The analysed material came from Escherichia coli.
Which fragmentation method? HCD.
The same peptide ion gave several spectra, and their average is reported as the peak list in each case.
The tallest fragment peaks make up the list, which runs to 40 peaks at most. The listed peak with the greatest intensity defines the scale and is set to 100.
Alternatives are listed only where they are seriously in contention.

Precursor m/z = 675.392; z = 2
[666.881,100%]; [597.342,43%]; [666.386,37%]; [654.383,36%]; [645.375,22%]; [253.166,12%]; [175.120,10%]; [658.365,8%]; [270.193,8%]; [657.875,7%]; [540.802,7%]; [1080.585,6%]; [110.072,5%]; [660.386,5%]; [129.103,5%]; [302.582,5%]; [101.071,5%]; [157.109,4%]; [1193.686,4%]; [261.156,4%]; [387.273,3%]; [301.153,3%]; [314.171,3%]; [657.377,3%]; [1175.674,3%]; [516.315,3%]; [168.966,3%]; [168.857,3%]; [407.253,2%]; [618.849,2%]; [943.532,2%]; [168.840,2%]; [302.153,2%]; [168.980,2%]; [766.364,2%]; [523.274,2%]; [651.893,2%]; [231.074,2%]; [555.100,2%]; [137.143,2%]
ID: LRHPSRSEVLR
Match probability: 99%
PTMs: none
Elemental formula: C57H100N22O16
Bonds covered: 6 of 10
Source protein: RNA polymerase sigma factor RpoD (rpoD, P00579)
Location: 598-608
Stretches of unproven order: P4-S7, V9-L10
What each peak is:
175.120	y1
387.273	y3
516.315	y4
943.532	y8
1080.585	y9
540.802	y9^2
618.849	y10^2
270.193	b2
407.253	b3
1175.674	b10
157.109	y1-H2O
253.166	b2-NH3
666.386	precursor-H2O^2
666.881	precursor-NH3^2
110.072	imm. H